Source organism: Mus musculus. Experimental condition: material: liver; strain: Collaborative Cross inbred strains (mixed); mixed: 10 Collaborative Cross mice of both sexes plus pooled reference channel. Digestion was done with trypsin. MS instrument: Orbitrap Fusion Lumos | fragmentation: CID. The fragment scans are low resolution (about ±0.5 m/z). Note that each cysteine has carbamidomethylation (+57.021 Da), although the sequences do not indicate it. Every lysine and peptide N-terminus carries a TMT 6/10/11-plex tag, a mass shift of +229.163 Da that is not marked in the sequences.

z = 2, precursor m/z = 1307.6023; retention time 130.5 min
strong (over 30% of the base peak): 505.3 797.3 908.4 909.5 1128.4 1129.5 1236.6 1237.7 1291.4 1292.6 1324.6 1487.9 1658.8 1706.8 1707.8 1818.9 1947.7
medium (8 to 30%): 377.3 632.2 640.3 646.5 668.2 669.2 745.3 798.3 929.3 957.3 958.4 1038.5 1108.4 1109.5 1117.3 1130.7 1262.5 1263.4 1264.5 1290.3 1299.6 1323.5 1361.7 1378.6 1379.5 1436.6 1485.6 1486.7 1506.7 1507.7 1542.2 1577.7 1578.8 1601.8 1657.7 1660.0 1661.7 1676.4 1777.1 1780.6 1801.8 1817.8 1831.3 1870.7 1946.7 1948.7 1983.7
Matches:
1) FQYECGNYSGAAEYLYFFR (confidence 99%)
Modified residues: only the fixed ones
Calculated monoisotopic mass: 2613.1838 Da
Error: +2.4 ppm
Matched intensity: 43%
Bond coverage: 13 of 18
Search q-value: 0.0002
Observed mass: 2613.190 Da
Peaks accounted for: b1 377.3, b2 505.3, y4 632.2, a3 640.3, b3 668.2, y5 745.3, b4 797.3, b4 13C 798.3, y6 908.4, a5 929.3, b5 957.3, b5 13C 958.4, y8 1108.4, y8 13C 1109.5, b7 1128.4, y10 1236.6, a8 1263.4, b8 1291.4, y11 1323.5, b9 1378.6, y12 1486.7, b11 1506.7, b12 1577.7, b12 13C 1578.8, y14 1657.7, b13 1706.8, y15 1817.8, y16 1946.7